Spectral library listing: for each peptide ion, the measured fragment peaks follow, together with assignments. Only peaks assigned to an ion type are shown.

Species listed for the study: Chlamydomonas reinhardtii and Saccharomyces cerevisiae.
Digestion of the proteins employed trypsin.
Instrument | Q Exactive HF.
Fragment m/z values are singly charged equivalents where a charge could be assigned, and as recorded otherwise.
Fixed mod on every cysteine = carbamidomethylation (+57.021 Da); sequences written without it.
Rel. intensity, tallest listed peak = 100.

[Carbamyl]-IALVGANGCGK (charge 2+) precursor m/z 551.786
84.081   18 imm(K-NH3) | 86.097   100 imm(L/I) | 129.102   54 a1 | 130.086   12 y1-NH3
147.113   20 y1 | 157.097   31 b1 | 228.135   79 b2 | 270.182   8 int LVG
341.219   28 b3 | 421.186   8 y4 | 663.287   47 y7 | 762.354   24 y8
Estimated confidence: fairly high

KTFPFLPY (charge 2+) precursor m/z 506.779
84.081   14 imm(K-NH3) | 86.097   34 imm(L/I) | 120.081   14 imm(F) | 136.076   5 imm(Y)
182.081   3 y1 | 183.149   2 int LP-CO | 211.145   2 int LP | 217.134   5 int FP-CO
233.166   3 int FL-CO | 245.128   16 int FP | 261.157   3 int FL | 279.134   100 y2
358.212   19 int PFL | 377.218   1 b3 | 392.195   3 int FPF | 446.279   2 a4
474.270   2 b4 | 603.330   2 b5-H2O | 621.339   5 b5 | 706.428   3 a6
716.414   5 b6-H2O | 734.424   7 b6
Estimated confidence: high